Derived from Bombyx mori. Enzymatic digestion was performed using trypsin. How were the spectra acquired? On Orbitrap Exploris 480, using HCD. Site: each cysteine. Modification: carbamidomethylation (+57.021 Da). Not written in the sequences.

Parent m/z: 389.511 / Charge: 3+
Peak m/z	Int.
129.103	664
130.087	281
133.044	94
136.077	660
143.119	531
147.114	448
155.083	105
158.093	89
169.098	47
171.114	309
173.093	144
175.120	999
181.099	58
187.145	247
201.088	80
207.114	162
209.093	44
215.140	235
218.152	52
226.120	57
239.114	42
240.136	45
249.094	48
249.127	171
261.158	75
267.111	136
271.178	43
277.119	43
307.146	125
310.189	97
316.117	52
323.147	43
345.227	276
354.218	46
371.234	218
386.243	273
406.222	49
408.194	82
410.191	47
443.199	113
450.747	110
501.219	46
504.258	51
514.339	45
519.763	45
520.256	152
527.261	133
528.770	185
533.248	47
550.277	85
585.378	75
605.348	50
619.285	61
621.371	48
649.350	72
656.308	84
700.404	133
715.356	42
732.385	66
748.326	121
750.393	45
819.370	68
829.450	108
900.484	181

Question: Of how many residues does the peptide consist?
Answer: The peptide is 9 residues long.

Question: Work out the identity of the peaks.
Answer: 129.103 y1-H2O+, 130.087 y1-NH3+, 136.077 imm Y, 147.114 y1+, 249.127 a2+, 261.158 y2+, 277.119 b2+, 410.191 y6++, 501.219 y8-H2O++, 527.261 y4+, 656.308 y5+, 819.370 y6+

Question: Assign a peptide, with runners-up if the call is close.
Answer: FEAYEHENK
Estimated confidence: very high, 99%

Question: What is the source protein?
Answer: Vacuolar protein sorting-associated protein 29 (733048, A0A8R2HT71), residues 119 to 127.

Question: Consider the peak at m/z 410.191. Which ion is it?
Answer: What appears at m/z 410.191 is y6++, namely the last 6 residues (YEHENK), charge 2+.

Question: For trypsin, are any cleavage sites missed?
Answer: Zero missed sites.

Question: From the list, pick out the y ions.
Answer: y1, y2, y4, y5 and y6.